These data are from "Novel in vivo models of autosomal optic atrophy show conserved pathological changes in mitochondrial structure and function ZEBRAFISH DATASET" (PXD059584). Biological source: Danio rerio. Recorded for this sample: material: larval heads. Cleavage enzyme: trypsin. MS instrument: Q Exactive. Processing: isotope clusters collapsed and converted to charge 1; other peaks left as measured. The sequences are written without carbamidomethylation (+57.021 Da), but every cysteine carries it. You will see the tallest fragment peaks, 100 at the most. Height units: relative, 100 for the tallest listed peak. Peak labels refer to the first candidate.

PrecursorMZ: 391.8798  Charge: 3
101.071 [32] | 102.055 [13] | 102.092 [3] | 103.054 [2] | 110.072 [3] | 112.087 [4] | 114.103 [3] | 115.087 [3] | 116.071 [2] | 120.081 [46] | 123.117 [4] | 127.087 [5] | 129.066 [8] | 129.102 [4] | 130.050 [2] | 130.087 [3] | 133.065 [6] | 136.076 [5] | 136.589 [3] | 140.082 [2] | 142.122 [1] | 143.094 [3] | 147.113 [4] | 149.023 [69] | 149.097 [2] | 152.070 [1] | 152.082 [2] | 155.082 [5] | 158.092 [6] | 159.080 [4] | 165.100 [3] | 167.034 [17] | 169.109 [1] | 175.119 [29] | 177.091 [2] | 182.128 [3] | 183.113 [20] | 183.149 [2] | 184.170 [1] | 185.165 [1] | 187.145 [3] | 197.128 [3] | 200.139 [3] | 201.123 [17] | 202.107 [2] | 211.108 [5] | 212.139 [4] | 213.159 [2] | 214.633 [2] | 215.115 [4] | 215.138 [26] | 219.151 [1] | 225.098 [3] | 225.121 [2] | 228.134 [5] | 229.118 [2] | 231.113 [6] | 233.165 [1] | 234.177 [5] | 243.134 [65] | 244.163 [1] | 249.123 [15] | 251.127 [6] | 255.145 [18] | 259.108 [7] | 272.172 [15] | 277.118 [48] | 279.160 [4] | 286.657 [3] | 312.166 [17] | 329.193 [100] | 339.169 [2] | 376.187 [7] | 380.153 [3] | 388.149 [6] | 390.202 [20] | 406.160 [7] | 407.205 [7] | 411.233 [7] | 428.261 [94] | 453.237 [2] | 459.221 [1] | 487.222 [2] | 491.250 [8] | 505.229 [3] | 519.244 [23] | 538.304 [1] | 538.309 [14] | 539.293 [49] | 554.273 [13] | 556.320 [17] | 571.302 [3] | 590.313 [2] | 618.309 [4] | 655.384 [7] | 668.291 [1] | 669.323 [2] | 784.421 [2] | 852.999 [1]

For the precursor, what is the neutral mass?
The m/z less the proton mass (1.00728), all multiplied by 3, is 1172.618 Da.

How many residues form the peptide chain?
Its length is 10 residues.

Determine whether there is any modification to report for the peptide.
No, none to report.

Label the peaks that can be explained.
[(101.071, "immonium Q"), (102.055, "immonium E"), (112.087, "immonium R-NH3"), (120.081, "immonium F"), (127.087, "int. GP-CO"), (136.589, "y(2) 2+"), (155.082, "int. GP"), (158.092, "y(1)-NH3"), (165.100, "y(3) 2+"), (175.119, "y(1)"), (200.139, "int. VQ-CO"), (201.123, "int. EV-CO"), (211.108, "int. EV-H2O"), (214.633, "y(4) 2+"), (215.138, "a(2)"), (225.121, "b(2)-H2O"), (228.134, "int. VQ"), (229.118, "int. EV"), (243.134, "b(2)"), (249.123, "int. EF-CO"), (255.145, "y(2)-NH3"), (259.108, "int. EF-H2O"), (272.172, "y(2)"), (277.118, "int. EF"), (312.166, "y(3)-NH3"), (329.193, "y(3)"), (376.187, "int. FEV"), (388.149, "int. EFE-H2O"), (390.202, "b(3)"), (406.160, "int. EFE"), (411.233, "y(4)-NH3"), (428.261, "y(4)"), (491.250, "a(4)"), (505.229, "int. EFEV"), (519.244, "b(4)"), (539.293, "y(5)-NH3"), (556.320, "y(5)"), (618.309, "b(5)"), (655.384, "y(6)")]

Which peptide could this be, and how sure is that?
LEFEVQVGPR
Est. probability: 0.99

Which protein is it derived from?
Vitellogenin 2 (vtg2, Q1MTC4), residues 1024 to 1033; the same sequence is also encoded elsewhere (other genes: 6).

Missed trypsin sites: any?
Zero.

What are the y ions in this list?
y1, y2, y3, y4, y5 and y6.

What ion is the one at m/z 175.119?
m/z 175.119 = y(1); the last residue (R), charge 1+.